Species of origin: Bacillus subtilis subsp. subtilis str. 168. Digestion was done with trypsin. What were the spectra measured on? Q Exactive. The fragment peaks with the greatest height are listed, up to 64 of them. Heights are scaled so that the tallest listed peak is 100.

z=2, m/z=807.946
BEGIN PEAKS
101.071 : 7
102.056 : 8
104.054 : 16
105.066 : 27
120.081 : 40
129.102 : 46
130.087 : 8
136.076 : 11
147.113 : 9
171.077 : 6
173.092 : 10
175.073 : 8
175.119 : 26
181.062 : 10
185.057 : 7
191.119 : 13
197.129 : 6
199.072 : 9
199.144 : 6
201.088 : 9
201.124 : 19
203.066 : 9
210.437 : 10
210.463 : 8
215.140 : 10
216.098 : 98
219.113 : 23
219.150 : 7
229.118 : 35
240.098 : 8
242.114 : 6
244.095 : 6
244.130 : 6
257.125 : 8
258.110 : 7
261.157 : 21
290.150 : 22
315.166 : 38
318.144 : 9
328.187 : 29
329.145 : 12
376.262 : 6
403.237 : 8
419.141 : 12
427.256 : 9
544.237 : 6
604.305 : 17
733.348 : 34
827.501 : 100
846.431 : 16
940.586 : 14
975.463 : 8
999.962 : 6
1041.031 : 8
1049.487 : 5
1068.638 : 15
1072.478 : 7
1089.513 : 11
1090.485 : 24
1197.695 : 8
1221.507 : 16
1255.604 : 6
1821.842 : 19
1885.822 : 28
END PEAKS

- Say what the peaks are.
  175.119 y1 | 827.501 y7 | 940.586 y8 | 1068.638 y9 | 219.113 b2 | 290.150 b3 | 191.119 a2 | 329.145 int. AEQ | 101.071 imm Q | 102.056 imm E | 120.081 imm F

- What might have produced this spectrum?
  AFAEQQIPTILIDR [99%]

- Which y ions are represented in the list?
  y1, y7, y8 and y9.

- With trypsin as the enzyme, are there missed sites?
  Zero.

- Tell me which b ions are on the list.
  b2 and b3.